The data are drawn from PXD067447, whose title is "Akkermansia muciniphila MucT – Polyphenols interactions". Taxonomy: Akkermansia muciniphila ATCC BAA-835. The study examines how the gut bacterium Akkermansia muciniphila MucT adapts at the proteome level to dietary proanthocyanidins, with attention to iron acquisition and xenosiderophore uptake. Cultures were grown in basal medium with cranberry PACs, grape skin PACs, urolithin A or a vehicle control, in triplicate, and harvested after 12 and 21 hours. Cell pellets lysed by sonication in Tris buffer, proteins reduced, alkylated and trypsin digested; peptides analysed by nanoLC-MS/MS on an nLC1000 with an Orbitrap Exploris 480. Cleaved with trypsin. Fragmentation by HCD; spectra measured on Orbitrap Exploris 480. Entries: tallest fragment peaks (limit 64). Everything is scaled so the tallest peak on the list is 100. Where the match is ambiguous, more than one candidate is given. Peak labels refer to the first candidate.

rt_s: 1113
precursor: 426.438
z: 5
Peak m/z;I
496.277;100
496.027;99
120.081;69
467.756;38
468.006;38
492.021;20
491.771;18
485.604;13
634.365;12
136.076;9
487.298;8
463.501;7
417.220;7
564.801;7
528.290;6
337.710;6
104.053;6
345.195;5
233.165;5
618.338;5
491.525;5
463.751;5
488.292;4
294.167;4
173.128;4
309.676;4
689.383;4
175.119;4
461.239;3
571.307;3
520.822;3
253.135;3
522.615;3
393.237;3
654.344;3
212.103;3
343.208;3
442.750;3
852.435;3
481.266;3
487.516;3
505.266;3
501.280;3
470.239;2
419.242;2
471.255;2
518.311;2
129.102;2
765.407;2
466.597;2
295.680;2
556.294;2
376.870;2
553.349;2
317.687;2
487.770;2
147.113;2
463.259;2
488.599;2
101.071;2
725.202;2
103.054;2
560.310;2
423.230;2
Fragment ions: imm F 120.081 | y12^3 485.604 | y9^2 564.801 | y13^3 528.290 | y5^2 337.710 | imm M 104.053 | a2 233.165 | y1 175.119 | y14^3 571.307 | y4-NH3 501.280 | y3 419.242 | y4 518.311 | y11^3 466.597 | y9^3 376.870 | imm Q 101.071
Ranking:
1) FLREQGLRPQNDRVMLR - 0.99
Modified residues: none
Formula: C91H154N32O25S
Calculated mass: 2127.1484 Da
Backbone bonds with an ion: 9 of 16
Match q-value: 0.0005
Species: Akkermansia muciniphila
Measured neutral mass: 2127.154 Da
Residues whose order the peaks leave open: F1-R3, L7-R8, P9-D12, M15-L16
Looks chimeric with: RHPNIAYSMFSRPK, charge 4, m/z 426.73; its peaks: y1 147.113 | b2 294.167 | y4 487.298 | b4 505.266 | y5 634.365 | b6 689.383 | y6 765.407 | y7 852.435